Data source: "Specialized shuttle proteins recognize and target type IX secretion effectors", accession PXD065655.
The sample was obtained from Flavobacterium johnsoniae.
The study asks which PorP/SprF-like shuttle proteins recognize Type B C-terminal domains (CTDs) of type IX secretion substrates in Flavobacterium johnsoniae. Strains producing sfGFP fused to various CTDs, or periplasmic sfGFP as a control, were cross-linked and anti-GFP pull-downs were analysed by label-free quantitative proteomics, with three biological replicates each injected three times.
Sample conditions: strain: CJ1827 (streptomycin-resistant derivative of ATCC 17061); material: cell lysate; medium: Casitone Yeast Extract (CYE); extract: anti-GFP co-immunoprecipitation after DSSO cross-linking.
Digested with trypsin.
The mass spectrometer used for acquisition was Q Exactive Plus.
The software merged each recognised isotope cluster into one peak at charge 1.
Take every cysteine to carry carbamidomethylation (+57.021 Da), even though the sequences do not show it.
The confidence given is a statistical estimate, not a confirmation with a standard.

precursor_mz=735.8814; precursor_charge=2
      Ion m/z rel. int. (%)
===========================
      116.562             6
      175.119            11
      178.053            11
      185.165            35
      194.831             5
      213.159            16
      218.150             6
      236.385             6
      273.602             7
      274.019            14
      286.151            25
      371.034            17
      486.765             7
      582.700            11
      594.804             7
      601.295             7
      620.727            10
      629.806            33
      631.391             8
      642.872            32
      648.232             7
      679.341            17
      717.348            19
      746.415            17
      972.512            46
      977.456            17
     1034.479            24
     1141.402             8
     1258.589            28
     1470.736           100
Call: IVGDNPEDIKNTR
Reliability: almost certain
PTMs: none; Intensity explained: 40%; Backbone bonds with an ion: 7 of 12; Species: Flavobacterium johnsoniae; Precursor neutral mass: 1469.748 Da; Residues the ladder does not order: D4-N5, P6-E7, I9-T12
Fragment annotation: 175.119 y1, 631.391 y5, 746.415 y6, 972.512 y8, 486.765 y8^2+, 601.295 y10^2+, 1258.589 y11, 629.806 y11^2+, 679.341 y12^2+, 213.159 b2, 185.165 a2